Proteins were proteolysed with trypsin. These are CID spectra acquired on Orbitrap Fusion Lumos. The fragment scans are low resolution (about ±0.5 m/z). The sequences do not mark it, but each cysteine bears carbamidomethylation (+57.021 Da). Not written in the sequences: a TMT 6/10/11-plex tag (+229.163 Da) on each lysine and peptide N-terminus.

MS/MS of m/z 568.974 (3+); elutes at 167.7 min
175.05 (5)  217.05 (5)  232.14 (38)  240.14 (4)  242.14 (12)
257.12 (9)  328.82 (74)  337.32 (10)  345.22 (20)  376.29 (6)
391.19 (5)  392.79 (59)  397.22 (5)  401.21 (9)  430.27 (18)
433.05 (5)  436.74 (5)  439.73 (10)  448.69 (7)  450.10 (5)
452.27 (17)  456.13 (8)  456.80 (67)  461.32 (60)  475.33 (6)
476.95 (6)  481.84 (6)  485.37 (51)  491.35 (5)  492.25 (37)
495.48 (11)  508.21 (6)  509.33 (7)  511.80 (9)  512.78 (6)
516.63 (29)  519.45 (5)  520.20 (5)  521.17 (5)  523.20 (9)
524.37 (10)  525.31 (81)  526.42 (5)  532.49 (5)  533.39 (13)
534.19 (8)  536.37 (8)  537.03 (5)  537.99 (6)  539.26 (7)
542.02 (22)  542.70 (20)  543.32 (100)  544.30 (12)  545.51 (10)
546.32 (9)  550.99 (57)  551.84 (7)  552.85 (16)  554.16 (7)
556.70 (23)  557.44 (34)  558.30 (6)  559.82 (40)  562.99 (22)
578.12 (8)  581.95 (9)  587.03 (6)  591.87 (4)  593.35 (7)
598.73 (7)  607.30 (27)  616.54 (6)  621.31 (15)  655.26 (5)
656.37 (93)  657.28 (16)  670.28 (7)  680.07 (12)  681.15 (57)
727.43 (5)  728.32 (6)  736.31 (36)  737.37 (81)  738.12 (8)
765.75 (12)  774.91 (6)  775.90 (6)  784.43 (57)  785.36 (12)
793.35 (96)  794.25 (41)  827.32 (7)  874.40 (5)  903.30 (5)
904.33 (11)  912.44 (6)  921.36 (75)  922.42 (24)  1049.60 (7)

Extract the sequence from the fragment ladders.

In neutral form, the 3+ precursor at m/z 568.974 has a mass of 1703.900 Da.

Stepping through the y ions from the C-terminus, beginning from water plus a proton (19.018):
y1 175.05: +156.03 = R
y2 232.14: +57.09 = G
y3 345.22: +113.08 = L/I
y4 492.25: +147.03 = F
y5 621.31: +129.06 = E
y6 736.31: +115.00 = D
y7 793.35: +57.04 = G
y8 921.36: +128.01 = Q
y9 1049.60: +128.24 = Q
Step from the last y ion to MH+: 655.31 = residues left unassigned

b fragments, read from the N-terminus, starting with one proton (1.007):
b2 430.27: +429.26 = a gap (could be A + E, or L/I + S, or T + V, after taking off the terminal +229.16, in either order)
b3 543.32: +113.05 = L/I
b4 656.37: +113.05 = L/I
b5 784.43: +128.06 = Q
b6 912.44: +128.01 = Q

Sequence with mass gaps: {429.26}LLQQGDEFLGR. Read L as L or I.

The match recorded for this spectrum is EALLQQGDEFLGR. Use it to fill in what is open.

429.26: [TMT6plex]-EA, 429.243 by calculation
Whole peptide: calculated 1703.905 Da, measured 1703.900.

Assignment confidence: 99%
Interpreted peaks: 175.05: y1, 232.14: y2, 345.22: y3, 397.22: y7(2+), 430.27: b2, 452.27: y8-18(2+), 456.80: b6(2+), 461.32: y8(2+), 485.37: b7(2+), 492.25: y4, 525.31: y9(2+) or b3-18, 542.70: b8(2+), 543.32: b3, 544.30: b3 M+1, 562.99: precursor-18(3+), 581.95: y10(2+), 607.30: b9(2+), 621.31: y5, 656.37: b4, 657.28: b4 M+1, 681.15: b10(2+), 736.31: y6, 737.37: b11(2+), 765.75: b12(2+), 784.43: b5, 785.36: b5 M+1, 793.35: y7, 794.25: y7 M+1, 904.33: y8-17, 912.44: b6, 921.36: y8, 922.42: y8 M+1, 1049.60: y9